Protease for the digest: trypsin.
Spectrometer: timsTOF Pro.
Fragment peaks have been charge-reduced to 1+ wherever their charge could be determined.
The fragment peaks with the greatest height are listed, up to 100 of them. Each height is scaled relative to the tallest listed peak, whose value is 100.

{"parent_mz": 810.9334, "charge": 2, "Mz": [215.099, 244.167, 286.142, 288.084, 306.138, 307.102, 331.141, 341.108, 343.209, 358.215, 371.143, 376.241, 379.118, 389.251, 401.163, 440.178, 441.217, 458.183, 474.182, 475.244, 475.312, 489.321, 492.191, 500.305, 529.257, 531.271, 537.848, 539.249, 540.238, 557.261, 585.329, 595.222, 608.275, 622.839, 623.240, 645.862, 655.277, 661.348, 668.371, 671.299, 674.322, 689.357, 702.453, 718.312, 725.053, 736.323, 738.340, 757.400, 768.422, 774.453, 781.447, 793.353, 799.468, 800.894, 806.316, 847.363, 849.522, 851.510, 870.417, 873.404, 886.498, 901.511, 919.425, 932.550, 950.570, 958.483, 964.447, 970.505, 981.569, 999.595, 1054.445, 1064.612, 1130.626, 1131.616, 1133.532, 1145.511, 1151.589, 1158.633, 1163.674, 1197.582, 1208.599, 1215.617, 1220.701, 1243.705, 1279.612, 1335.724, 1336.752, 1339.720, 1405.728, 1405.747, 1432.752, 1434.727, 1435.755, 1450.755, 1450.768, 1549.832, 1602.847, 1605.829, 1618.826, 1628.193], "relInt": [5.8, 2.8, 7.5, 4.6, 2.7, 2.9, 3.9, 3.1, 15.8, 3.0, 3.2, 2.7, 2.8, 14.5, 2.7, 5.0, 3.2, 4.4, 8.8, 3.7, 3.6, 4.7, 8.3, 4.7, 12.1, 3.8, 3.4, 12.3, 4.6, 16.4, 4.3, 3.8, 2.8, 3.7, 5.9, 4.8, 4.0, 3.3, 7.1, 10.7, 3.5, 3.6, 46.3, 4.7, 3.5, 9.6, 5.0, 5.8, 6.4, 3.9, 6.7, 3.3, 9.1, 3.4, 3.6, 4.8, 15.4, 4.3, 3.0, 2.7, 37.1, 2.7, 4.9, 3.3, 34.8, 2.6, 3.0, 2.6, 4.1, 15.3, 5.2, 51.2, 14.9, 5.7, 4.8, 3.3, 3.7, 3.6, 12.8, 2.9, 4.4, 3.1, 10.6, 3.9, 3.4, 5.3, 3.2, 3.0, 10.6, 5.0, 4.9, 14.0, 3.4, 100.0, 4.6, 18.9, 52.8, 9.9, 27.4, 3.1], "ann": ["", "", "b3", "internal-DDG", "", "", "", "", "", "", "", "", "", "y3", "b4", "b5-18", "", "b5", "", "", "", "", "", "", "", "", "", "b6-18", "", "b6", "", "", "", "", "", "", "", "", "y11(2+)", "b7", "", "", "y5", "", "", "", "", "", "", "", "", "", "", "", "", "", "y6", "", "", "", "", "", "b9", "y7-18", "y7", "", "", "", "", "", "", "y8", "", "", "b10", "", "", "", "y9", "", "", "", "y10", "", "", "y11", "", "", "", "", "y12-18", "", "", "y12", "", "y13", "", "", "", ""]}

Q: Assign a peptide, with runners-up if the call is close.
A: AVDDGVNTFK(hib)VLTR
Confidence: 0.90
Other possibilities: none in contention

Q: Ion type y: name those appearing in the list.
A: y3, y5, y6, y7, y8, y9, y10, y11, y12 and y13.

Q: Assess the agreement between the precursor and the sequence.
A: The m/z calculates to 810.9332, so the error is +0.2 ppm.

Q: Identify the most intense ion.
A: m/z 1450.755 represents y12, namely the last 12 residues (DDGVNTFKVLTR), charge 1+.

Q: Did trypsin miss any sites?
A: No missed cleavages.